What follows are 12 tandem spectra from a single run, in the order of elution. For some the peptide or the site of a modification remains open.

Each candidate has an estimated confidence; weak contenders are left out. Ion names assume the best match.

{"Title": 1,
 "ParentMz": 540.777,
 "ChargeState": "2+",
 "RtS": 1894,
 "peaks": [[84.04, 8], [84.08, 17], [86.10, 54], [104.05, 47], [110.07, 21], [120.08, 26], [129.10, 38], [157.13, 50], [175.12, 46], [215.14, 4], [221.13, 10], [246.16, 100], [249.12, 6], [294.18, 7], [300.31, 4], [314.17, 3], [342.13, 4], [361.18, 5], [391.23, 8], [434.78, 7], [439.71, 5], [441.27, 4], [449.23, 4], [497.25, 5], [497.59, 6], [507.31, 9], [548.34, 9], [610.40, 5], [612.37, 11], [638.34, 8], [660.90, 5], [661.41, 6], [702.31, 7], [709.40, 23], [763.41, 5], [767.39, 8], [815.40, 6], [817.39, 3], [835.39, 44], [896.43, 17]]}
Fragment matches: -
Rank 1: no peptide assigned

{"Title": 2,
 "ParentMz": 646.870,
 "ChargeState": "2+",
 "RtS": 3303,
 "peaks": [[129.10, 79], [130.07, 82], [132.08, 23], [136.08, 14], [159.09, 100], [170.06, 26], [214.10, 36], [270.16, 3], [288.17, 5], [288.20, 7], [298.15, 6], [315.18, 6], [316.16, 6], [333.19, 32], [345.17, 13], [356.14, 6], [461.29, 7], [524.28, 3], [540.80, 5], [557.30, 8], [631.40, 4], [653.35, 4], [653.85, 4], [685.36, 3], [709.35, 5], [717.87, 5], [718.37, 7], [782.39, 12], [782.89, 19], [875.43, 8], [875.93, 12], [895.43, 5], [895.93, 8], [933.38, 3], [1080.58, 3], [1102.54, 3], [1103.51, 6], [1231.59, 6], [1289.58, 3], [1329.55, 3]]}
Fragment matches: -
Rank 1: no confident match

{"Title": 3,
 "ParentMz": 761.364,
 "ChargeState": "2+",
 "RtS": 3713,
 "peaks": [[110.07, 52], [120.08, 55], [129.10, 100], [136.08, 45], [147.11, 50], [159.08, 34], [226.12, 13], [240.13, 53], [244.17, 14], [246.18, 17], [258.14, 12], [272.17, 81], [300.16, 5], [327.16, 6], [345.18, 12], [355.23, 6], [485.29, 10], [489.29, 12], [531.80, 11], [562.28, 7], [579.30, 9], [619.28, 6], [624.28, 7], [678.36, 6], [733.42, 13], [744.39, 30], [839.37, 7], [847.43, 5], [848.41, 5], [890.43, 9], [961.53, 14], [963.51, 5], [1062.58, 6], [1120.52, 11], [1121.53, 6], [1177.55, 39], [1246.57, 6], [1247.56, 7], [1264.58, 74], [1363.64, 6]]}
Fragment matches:
y1 147.11
y9 1177.55
y10 1264.58
b2 258.14
b3 345.18
y1-H2O 129.10
y10-H2O 1246.57
y10-NH3 1247.56
y10-NH3++ 624.28
b2-H2O 240.13
b3-H2O 327.16
F immonium 120.08
Y immonium 136.08
Rank 1: KESFYIFCWNGK [less likely, 35%] / something else [more likely than not, 65%]

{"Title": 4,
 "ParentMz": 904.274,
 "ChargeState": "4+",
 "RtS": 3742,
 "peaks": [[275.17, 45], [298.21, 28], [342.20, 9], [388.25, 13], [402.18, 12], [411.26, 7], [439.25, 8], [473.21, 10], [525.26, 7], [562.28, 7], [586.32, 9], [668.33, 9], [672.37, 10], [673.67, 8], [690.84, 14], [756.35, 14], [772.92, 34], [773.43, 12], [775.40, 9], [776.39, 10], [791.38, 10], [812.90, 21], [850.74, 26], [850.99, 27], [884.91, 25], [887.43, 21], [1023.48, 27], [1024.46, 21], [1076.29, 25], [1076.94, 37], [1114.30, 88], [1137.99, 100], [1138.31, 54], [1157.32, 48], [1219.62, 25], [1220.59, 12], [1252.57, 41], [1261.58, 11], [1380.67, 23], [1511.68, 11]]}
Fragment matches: -
Rank 1: not identified

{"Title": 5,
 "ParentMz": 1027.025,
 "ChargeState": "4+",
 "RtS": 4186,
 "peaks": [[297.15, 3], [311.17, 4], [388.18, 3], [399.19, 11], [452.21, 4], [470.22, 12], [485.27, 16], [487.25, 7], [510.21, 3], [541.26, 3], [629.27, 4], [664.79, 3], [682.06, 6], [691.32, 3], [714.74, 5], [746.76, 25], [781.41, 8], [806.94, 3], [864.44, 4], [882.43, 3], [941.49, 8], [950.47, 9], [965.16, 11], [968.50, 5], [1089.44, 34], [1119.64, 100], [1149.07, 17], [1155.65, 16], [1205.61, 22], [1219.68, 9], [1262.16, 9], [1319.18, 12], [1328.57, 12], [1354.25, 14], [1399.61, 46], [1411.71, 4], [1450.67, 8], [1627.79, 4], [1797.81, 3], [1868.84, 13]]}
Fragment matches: -
Rank 1: no reliable match

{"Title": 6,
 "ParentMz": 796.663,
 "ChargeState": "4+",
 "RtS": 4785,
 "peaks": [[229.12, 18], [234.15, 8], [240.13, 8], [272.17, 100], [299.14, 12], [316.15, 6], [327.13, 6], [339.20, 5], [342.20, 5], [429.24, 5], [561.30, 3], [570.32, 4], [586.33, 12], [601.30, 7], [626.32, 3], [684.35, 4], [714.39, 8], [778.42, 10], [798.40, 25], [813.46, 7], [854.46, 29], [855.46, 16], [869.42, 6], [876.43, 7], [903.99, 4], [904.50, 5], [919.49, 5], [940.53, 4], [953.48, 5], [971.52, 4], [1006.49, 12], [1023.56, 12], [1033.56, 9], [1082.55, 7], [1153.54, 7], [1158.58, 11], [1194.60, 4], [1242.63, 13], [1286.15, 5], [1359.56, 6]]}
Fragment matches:
y2 272.17
b2 229.12
b3 342.20
b4 429.24
y7-H2O 854.46
internal-DIS 316.15
Rank 1: LDISPAPENLHFCLSPDLLHVKPYPDPR [about even, 60%] / something else [about even, 40%]

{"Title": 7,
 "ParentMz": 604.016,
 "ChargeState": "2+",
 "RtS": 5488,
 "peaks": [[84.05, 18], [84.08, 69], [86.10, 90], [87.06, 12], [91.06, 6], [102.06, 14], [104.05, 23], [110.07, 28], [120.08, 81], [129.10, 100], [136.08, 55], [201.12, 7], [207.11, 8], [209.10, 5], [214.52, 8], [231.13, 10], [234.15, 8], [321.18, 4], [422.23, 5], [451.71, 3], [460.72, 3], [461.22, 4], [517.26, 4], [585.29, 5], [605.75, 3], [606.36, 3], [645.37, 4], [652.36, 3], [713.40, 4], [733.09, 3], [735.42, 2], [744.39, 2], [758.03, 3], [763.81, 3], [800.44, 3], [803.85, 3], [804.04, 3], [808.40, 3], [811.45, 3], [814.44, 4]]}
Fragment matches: -
Rank 1: unassigned

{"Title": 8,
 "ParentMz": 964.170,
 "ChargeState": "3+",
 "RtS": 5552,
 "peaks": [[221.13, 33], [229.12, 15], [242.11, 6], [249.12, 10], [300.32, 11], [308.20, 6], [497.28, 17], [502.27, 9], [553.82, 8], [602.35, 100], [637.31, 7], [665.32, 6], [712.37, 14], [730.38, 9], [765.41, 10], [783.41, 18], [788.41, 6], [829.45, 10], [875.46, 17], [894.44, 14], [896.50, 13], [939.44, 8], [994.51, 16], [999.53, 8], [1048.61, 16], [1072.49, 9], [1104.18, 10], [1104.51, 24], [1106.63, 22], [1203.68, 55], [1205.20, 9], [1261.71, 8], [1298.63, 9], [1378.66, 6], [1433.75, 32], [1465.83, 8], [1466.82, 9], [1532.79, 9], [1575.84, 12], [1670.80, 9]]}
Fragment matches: -
Rank 1: no reliable match

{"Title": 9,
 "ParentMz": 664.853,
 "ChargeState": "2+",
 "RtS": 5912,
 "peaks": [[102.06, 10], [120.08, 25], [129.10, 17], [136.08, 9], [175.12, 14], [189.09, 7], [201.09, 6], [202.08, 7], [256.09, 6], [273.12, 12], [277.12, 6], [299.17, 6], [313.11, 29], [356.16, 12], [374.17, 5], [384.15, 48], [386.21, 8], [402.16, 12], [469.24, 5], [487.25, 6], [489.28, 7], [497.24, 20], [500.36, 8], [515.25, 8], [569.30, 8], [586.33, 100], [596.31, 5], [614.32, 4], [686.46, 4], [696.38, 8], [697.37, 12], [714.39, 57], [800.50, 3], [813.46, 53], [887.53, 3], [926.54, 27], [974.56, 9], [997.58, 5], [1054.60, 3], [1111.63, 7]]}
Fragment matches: -
Rank 1: unassigned
Seems to contain ions of: FEAEILEAISSNSVVIIR, 3+, precursor 664.03. Ions: y1 175.12, b2 277.12, y4 500.36, y6 686.46, y7 800.50, y8 887.53, y9 974.56

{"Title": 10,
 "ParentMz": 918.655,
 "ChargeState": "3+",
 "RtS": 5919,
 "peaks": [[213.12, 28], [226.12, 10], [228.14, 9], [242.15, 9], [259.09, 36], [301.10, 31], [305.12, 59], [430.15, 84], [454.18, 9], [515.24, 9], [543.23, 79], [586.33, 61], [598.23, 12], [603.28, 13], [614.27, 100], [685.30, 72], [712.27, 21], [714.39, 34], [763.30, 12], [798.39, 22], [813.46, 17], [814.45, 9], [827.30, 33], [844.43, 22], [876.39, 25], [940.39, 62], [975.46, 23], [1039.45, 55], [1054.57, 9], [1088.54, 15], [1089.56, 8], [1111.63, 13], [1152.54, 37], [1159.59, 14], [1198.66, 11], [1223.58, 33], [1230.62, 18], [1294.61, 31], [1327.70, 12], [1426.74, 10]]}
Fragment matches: -
Rank 1: unidentified

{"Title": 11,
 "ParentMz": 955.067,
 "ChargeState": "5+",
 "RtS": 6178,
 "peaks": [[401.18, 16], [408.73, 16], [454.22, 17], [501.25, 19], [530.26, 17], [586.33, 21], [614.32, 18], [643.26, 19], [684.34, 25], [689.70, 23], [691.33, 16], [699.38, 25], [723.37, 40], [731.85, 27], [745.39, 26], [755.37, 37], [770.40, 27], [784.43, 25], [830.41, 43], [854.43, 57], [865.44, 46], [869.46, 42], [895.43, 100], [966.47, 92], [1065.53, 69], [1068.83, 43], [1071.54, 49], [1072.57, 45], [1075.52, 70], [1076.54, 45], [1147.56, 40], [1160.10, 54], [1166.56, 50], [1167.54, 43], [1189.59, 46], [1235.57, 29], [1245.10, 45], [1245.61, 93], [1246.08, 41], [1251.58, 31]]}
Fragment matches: -
Rank 1: not identified

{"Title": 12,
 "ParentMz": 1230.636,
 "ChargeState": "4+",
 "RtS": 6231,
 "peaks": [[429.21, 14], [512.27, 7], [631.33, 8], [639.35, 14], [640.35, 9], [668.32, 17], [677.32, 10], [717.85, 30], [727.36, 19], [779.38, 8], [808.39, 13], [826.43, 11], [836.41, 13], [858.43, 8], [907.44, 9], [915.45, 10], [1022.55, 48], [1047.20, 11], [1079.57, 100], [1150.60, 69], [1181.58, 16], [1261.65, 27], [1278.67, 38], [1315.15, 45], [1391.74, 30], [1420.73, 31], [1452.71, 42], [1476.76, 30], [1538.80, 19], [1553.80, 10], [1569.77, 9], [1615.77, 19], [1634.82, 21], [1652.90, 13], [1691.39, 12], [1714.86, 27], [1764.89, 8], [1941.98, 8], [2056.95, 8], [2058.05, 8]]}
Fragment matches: -
Rank 1: no peptide assigned

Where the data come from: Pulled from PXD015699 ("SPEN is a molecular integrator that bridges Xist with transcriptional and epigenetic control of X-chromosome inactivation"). Species of origin: Mus musculus. Experimental condition: material: nuclear extract; extract: GFP-trap immunoprecipitate. The digesting enzyme was trypsin. Spectra from Q Exactive HF-X, fragmentation method HCD.